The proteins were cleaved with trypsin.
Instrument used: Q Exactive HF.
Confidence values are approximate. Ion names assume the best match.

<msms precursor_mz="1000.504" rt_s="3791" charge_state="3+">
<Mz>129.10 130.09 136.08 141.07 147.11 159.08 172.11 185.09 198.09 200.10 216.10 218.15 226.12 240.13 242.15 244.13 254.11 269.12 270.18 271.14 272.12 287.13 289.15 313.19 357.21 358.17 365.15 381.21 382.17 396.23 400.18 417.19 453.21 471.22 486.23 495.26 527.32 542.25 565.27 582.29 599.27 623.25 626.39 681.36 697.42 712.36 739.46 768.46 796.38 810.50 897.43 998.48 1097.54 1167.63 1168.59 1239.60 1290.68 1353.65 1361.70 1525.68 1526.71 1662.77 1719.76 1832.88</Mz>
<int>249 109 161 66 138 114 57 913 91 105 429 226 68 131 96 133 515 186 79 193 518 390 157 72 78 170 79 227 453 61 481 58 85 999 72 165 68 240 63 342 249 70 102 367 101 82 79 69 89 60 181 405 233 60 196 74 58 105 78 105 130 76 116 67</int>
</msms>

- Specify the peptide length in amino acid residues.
  Residue count: 30.

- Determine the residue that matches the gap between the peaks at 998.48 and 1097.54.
  The spacing of 99.06 matches valine (V), whose residue mass is 99.07.

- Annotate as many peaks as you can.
  147.11 = y1+, 218.15 = y2+, 381.21 = y3+, 495.26 = y4+, 582.29 = y5+, 681.36 = y6+, 796.38 = y7+, 897.43 = y8+, 998.48 = y9+, 1097.54 = y10+, 1168.59 = y11+, 1239.60 = y12+, 1353.65 = y13+, 1662.77 = y16+, 1719.76 = y17+, 1832.88 = y18+, 185.09 = b2+, 272.12 = b3+, 400.18 = b4+, 471.22 = b5+, 542.25 = b6+, 599.27 = b7+, 712.36 = b8+, 1167.63 = b12+, 129.10 = y1-H2O+, 130.09 = y1-NH3+, 565.27 = y5-NH3+, 254.11 = b3-H2O+, 382.17 = b4-H2O+, 453.21 = b5-H2O+, 244.13 = a3+, 141.07 = AS-H2O internal, 159.08 = AS internal, 172.11 = QA-CO internal, 198.09 = SQ-H2O internal, 200.10 = QA internal, 216.10 = SQ internal, 242.15 = AGL internal, 269.12 = ASQ-H2O internal, 270.18 = GLV internal, 271.14 = QAA internal, 287.13 = ASQ internal, 313.19 = AAGL internal, 357.21 = VEK internal, 358.17 = ASQA internal, 136.08 = Imm-Y

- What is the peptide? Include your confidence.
  1. [+42.0106]-AASQAAGLVEKVIGHGDNAAVTTDVSNYAK - confident, 99%

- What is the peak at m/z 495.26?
  Assignment for m/z 495.26: y4+, i.e. the last 4 residues (NYAK), charge 1+.

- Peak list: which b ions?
  b2, b3, b4, b5, b6, b7, b8 and b12.